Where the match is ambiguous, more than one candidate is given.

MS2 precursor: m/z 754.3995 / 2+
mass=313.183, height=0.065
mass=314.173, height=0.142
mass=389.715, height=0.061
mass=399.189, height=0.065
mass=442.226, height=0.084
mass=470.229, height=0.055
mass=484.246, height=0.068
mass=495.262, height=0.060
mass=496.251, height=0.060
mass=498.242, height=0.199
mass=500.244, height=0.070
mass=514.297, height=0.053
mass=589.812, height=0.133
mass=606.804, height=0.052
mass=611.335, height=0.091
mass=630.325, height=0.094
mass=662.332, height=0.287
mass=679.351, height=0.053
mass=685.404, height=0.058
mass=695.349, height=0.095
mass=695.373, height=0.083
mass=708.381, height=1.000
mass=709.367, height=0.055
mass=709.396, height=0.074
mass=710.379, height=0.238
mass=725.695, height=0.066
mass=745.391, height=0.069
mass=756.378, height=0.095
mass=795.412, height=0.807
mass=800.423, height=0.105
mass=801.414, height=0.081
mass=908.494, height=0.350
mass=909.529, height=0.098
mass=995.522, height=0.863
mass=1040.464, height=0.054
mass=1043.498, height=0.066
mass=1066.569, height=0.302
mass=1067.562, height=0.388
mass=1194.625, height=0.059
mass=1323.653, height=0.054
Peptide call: ALEQASLSPLGEHR (99%)
Formula: C64H106N20O22 | Theoretical neutral mass: 1506.7791 Da | Mass error: +3.6 ppm | Explained intensity: 73% | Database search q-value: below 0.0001 | From protein: Connector enhancer of kinase suppressor of ras 2 (CNKSR2, Q8WXI2) | Taxon: Homo sapiens | Observed mass: 1506.784 Da
Fragment ions: b(3) 314.17 | b(4) 442.23 | b(5)-H2O 495.26 | y(4) 498.24 | y(5) 611.34 | y(12)²⁺ 662.33 | b(7)-H2O 695.37 | y(6) 708.38 | prec-H2O²⁺ 745.39 | y(7) 795.41 | b(8) 800.42 | y(8) 908.49 | y(9) 995.52 | y(10) 1066.57 | b(11) 1067.56 | y(11) 1194.63 | y(12) 1323.65

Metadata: Source species: Homo sapiens. For digestion, trypsin was used. The instrument was timsTOF Pro.